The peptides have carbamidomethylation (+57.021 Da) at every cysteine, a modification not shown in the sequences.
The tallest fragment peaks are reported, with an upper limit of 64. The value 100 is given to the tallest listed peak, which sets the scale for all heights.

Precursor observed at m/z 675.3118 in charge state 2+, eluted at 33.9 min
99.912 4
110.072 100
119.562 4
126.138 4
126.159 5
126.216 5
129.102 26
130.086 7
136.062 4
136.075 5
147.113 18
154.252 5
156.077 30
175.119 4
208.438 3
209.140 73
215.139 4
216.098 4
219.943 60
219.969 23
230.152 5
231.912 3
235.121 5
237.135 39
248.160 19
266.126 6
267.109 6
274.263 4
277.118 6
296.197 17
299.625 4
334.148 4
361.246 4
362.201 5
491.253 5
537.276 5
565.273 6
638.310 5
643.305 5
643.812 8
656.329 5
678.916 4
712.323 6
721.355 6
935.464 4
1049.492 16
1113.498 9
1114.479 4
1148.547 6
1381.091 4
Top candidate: HVDNVM[+15.9949]FENTK, 0.99
Modified residues: oxidation on M6; Chemical formula: C57H88N16O20S; Monoisotopic mass: 1348.6082 Da; Precursor mass error: +0.7 ppm; Explained intensity: 58%; Backbone bonds with an ion: 7 of 10; Source protein: Nuclear protein localization protein 4 homolog (Npl4, Q9VBP9); Position in protein: 256-266; Order not fixed by the main ion series: H1-V2, D3-V5
Peak assignments:
m/z 110.072: immonium H
m/z 129.102: y1-H2O
m/z 130.086: y1-NH3
m/z 147.113: y1
m/z 209.140: a2
m/z 216.098: internal NT
m/z 230.152: y2-H2O
m/z 237.135: b2
m/z 248.160: y2
m/z 277.118: internal FE
m/z 334.148: b3-H2O
m/z 362.201: y3
m/z 491.253: y4
m/z 537.276: a5
m/z 565.273: b5
m/z 638.310: y5
m/z 721.355: y6-CH4SO
m/z 1049.492: y9-CH4SO
m/z 1113.498: y9

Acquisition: The sample analysed here came from Drosophila melanogaster. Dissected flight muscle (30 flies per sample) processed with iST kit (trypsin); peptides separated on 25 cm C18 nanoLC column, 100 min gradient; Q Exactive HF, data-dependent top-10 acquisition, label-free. Sample conditions: material: flight muscle. Peptides were produced with trypsin as the protease. Acquisition: HCD on Q Exactive HF.